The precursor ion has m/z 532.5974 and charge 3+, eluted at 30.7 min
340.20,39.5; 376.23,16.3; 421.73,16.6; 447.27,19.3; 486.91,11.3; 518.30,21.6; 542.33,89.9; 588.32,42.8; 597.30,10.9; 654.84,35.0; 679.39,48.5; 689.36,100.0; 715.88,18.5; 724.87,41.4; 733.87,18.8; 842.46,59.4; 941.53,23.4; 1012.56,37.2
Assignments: 542.33 = y6, 679.39 = y7 +H, 340.20 = y7++, 842.46 = y8 +Y, 421.73 = y8++, 941.53 = y9 +V, 1012.56 = y10 +A, 588.32 = y11++ +Y, 689.36 = y13++ +AM, 724.87 = y14++ +A
Peptide: M(ox)AAMYAVYHGPAGLK
Estimated confidence: 98%
Molecular formula: C72H110N18O19S2
Monoisotopic mass: 1594.7636 Da
Explained intensity: 77%
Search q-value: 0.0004
Observed mass: 1594.770 Da

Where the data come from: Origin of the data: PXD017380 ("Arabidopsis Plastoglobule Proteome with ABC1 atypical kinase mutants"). Biological source: Arabidopsis thaliana. Conditions of this sample: strain: Col-0; time: 2.5 weeks growth; medium: soil, 16 hour photoperiod. Protease: trypsin. Mass spectrometer: Q Exactive.